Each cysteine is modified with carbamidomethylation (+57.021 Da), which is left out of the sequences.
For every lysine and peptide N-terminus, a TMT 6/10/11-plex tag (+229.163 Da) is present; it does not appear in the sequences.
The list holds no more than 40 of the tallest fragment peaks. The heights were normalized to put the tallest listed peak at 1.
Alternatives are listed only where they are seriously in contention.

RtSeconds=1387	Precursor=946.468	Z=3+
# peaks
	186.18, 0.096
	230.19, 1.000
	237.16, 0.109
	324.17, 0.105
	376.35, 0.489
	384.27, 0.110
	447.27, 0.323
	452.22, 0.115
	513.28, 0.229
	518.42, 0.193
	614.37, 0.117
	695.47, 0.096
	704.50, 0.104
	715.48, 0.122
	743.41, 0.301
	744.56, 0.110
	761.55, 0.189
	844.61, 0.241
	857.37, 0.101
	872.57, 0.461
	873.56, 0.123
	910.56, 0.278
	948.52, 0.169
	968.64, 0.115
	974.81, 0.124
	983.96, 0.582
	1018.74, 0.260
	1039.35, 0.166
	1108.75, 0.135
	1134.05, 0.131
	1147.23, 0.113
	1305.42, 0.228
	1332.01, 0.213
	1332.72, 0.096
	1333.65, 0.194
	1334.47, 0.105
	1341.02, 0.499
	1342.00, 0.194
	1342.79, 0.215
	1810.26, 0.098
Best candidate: PGETEEPRPPEQQDQEGGEAAK, secure, 99%
Calculated mass: 2836.3881 Da
Matched intensity: 55%
Cleavages seen: 14 of 21
Protein match: E3 ubiquitin-protein ligase ZFP91 (ZFP91, Q96JP5)
Residues: 2-23
Organism: Homo sapiens
Measured neutral mass: 2836.382 Da
Fragment annotation: y4(2+) = 324.17; y1 = 376.35; b2 = 384.27; y2 = 447.27; b3 = 513.28; y3 = 518.42; b4 = 614.37; y11(2+) = 695.47; y5 = 704.50; a5 = 715.48; b5 = 743.41; b5 iso1 = 744.56; y6 = 761.55; y14(2+) = 857.37; b6 = 872.57; b6 iso1 = 873.56; b14(2+) = 910.56; b15(2+) or y16-18(2+) = 974.81; y16(2+) = 983.96; y8 = 1018.74; b16(2+) or y17-18(2+) = 1039.35; b8-17 = 1108.75

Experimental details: Taxonomy: Homo sapiens. The sample was digested using trypsin. Recorded with HCD fragmentation (instrument: Orbitrap Fusion). Expect fragment mass errors of up to 0.5 m/z.